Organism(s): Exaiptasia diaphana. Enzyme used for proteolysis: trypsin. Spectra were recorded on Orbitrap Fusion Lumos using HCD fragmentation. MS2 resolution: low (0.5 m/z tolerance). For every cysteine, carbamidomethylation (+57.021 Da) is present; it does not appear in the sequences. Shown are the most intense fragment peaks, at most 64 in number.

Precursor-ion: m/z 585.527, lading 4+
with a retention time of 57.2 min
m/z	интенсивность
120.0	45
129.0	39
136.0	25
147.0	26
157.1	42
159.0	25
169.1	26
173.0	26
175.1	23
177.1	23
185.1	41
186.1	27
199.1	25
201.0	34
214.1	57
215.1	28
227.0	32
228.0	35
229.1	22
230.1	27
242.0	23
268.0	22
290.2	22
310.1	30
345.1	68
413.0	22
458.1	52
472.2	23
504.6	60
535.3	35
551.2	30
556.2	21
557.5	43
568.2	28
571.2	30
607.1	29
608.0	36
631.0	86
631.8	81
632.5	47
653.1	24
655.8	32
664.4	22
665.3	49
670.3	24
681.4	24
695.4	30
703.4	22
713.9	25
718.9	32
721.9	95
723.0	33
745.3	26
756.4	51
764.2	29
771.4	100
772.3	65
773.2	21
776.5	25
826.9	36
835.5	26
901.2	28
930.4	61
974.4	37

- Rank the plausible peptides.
  DNDIIVQVNDVNVEHCYHR
Estimated confidence: very strong

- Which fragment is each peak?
  136.0 imm Y
175.1 y1
230.1 b2
345.1 b3
458.1 b4
557.5 y13^3
571.2 b5
607.1 y9^2
670.3 b6 or b12^2
721.9 y11^2
771.4 y12^2
835.5 y13^2
901.2 y6

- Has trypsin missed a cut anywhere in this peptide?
  None present.

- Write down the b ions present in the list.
  b2, b3, b4 and b5.